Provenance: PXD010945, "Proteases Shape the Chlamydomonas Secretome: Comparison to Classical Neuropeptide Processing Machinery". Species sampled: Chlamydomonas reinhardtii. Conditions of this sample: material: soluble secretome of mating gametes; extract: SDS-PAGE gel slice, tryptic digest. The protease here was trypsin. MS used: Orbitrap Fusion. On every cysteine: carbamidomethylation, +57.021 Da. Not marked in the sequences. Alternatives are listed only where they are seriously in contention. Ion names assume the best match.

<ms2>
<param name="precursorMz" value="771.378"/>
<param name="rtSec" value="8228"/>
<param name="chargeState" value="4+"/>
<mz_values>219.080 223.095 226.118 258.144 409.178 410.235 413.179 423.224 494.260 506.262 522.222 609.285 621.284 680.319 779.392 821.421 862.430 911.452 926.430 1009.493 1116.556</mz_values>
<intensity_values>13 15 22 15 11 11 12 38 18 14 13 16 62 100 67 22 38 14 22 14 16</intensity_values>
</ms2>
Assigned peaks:
* 423.224 = y3 +FEK
* 494.260 = y4 +A
* 609.285 = y5 +D
* 680.319 = y6 +A
* 779.392 = y7 +V
* 926.430 = y8 +M(ox)
* 522.222 = b4
* 621.284 = b5 +V
* 1116.556 = b10
* 821.421 = b14^2
* 258.144 = y2-18
* 862.430 = y8-64
* 226.118 = b2-18
* 911.452 = b16-18^2
* 219.080 = internal AM(ox)
* 506.262 = internal KYDV
Hits:
#1 DKYDVPLVADIHFQPTVAM(ox)M(ox)VADAFEK | 90%
Elemental formula: C139H212N32O43S2 | Explained intensity: 89% | Backbone bonds with an ion: 10 of 26 | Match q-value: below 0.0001 | Residues the ladder does not order: D1-D4, P6-D10, I11-Q14, P15-M19, F25-K27